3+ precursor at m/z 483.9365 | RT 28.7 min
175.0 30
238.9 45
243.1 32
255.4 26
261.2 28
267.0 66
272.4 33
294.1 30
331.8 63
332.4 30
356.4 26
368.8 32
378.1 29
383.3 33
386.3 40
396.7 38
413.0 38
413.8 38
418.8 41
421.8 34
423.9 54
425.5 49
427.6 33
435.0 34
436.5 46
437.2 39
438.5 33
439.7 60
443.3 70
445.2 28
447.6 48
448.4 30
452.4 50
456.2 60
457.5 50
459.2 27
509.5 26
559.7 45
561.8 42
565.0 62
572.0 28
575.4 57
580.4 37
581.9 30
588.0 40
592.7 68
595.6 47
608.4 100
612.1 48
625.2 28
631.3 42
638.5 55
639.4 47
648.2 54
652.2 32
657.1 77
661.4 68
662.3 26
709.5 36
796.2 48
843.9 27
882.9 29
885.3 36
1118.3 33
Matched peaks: y3 +LK(+57.02)K = 445.2, y4 +Y = 608.4, y5++ +Y = 386.3, y6 +N = 885.3, y6++ = 443.3, y9++ +GLK = 592.7, y10++ +E = 657.1, b2 +HE = 267.0, b4 +GL = 437.2, b7++ +KNY = 421.8, b9 +YL = 1118.3, b9++ = 559.7, b10++ +K(+57.02) = 652.2, a2 = 238.9
Plausible peptides:
- HEGLKNYYLK(+57.02)K | 85%
Modifications: carbamidomethylation on K10; Formula: C67H104N18O18; Theoretical neutral mass: 1448.7776 Da; Bonds covered: 9 of 10; Order not shown by the fragments: G3-L4

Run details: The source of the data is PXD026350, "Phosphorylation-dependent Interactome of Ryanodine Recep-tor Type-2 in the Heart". Material from Mus musculus was analysed. Sample details: material: heart ventricle lysate. The peptides come from proteins digested with trypsin. Setup: LTQ Orbitrap Discovery, CID. Fragment masses are of low resolution, good to about 0.5 m/z.